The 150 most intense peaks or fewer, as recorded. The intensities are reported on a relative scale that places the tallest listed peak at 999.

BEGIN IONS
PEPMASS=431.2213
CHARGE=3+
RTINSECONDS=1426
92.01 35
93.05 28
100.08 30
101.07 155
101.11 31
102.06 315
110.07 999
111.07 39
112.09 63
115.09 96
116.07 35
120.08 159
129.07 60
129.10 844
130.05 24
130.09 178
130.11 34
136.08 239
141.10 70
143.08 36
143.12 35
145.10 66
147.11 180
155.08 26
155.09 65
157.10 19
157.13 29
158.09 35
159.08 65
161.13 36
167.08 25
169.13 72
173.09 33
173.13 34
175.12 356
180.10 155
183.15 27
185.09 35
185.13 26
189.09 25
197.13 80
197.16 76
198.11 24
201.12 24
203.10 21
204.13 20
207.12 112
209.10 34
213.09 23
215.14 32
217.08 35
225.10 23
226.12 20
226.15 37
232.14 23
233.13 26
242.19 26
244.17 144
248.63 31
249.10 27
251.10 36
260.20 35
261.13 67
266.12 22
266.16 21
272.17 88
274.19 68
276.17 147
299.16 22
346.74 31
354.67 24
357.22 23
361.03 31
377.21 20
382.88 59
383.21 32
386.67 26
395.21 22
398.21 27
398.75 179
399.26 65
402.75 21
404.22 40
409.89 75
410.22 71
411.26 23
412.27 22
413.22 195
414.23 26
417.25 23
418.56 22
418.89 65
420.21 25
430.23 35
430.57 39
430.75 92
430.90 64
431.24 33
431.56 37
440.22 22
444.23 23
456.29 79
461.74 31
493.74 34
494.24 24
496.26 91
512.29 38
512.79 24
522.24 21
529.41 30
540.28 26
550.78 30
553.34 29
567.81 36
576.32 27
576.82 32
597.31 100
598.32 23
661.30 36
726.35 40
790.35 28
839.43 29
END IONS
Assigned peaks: 101.11 a1, 102.06 E immonium, 110.07 H immonium, 111.07 H immonium iso1, 112.09 R-NH3 immonium, 158.09 y1-NH3, 175.12 y1, 198.11 y3-H2O^2, 207.12 y3^2, 242.19 b2, 276.17 y2, 386.67 y6-H2O^2, 395.21 y3-H2O, 409.89 precursor-CH4SO^3, 410.22 precursor-CH4SO^3 iso1, 413.22 y3, 414.23 y3 iso1, 440.22 b7^2, 496.26 y4-CH4SO, 597.31 y5-CH4SO, 598.32 y5-CH4SO iso1, 661.30 y5, 790.35 y6
Match: KLM[Oxidation]LETM[Oxidation]HTR (secure, 99%)
Modifications: oxidation on M3 and oxidation on M7
Chemical formula: C53H94N16O17S2
Intensity explained: 34%
Taxon: Phaeocystis antarctica
Residues whose order the peaks leave open: K1-L2, M3-L4, T6-M7

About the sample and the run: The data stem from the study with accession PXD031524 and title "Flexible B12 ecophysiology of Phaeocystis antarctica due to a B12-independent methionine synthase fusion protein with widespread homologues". This sample is of Phaeocystis antarctica origin. Proteins were subjected to digestion with trypsin. The instrument used was Q Exactive.